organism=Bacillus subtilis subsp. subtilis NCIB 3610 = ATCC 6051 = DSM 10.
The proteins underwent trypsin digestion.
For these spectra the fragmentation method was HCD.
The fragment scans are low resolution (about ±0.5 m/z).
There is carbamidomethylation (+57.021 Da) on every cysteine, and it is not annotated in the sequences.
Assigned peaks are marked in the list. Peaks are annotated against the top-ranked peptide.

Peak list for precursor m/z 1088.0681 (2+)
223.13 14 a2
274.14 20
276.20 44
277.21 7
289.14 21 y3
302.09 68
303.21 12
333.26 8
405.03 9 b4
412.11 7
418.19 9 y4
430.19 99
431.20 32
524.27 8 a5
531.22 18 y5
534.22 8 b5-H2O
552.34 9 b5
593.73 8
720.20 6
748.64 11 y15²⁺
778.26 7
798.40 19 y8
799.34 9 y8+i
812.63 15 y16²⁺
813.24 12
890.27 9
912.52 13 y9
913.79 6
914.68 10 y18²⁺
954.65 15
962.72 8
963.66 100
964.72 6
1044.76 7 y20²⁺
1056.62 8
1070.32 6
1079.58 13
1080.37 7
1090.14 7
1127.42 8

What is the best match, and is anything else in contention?
1. SYPGFKPGTNTINPAVIEGGR: firm

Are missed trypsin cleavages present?
No.

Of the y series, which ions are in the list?
y3, y4, y5, y8, y9, y15, y16, y18 and y20.